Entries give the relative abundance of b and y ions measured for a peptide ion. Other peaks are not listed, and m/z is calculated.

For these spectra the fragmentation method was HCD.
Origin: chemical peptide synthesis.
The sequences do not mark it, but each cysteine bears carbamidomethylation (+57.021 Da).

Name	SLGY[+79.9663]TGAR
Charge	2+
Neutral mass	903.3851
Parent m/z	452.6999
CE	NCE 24
• 175.119 → 1 "y1",
• 201.123 → 17 "b2",
• 258.145 → 2 "b3",
• 303.178 → 2 "y3",
• 352.642 → 8 "y6 2+",
• 404.225 → 7 "y4",
• 409.184 → 11 "y7 2+",
• 501.174 → 2 "b4",
• 647.255 → 5 "y5",
• 704.276 → 100 "y6"
//

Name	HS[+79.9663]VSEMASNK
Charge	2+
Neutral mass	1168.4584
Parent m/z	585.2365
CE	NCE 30
• 147.113 → 66 "y1",
• 261.156 → 73 "y2",
• 305.065 → 83 "b2",
• 348.188 → 79 "y3",
• 404.133 → 18 "b3",
• 411.646 → 11 "b7 2+",
• 419.225 → 46 "y4",
• 550.265 → 46 "y5",
• 620.208 → 49 "b5",
• 679.308 → 27 "y6",
• 751.248 → 75 "b6",
• 766.340 → 70 "y7",
• 822.285 → 79 "b7",
• 865.408 → 100 "y8",
• 909.317 → 27 "b8",
• 1023.360 → 26 "b9",
• 1032.407 → 70 "y9"
//

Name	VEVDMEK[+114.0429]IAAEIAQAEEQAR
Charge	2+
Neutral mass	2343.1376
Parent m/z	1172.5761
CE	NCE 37
• 175.119 → 13 "y1",
• 229.118 → 30 "b2",
• 246.156 → 6 "y2",
• 328.187 → 3 "b3",
• 374.215 → 15 "y3",
• 443.214 → 13 "b4",
• 503.257 → 15 "y4",
• 574.254 → 6 "b5",
• 632.300 → 11 "y5",
• 703.337 → 18 "y6",
• 831.396 → 16 "y7",
• 902.433 → 36 "y8",
• 945.435 → 6 "b7",
• 1015.517 → 33 "y9",
• 1144.559 → 28 "y10",
• 1215.596 → 49 "y11",
• 1286.634 → 100 "y12",
• 1399.718 → 50 "y13",
• 1641.815 → 14 "b14",
• 1770.898 → 5 "y15"
//

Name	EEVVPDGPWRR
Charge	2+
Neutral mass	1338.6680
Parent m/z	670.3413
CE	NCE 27
• 175.119 → 8 "y1",
• 259.092 → 8 "b2",
• 336.190 → 78 "y5 2+",
• 358.161 → 26 "b3",
• 442.230 → 18 "y7 2+",
• 457.229 → 30 "b4",
• 491.764 → 3 "y8 2+",
• 541.299 → 18 "y9 2+",
• 605.820 → 17 "y10 2+",
• 669.309 → 22 "b6",
• 671.374 → 100 "y5",
• 883.453 → 14 "y7",
• 1165.564 → 5 "b10"
//

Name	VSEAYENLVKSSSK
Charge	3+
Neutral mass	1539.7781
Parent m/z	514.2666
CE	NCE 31
• 147.113 → 26 "y1",
• 187.108 → 44 "b2",
• 234.145 → 21 "y2",
• 316.150 → 6 "b3",
• 321.177 → 21 "y3",
• 387.187 → 15 "b4",
• 408.209 → 100 "y4",
• 431.753 → 15 "y8 2+",
• 496.275 → 5 "y9 2+",
• 536.304 → 4 "y5",
• 550.251 → 7 "b5",
• 577.806 → 29 "y10 2+",
• 613.325 → 25 "y11 2+",
• 677.846 → 13 "y12 2+",
• 679.293 → 25 "b6",
• 721.362 → 27 "y13 2+",
• 862.499 → 96 "y8",
• 991.542 → 78 "y9",
• 1154.605 → 34 "y10",
• 1225.642 → 14 "y11"
//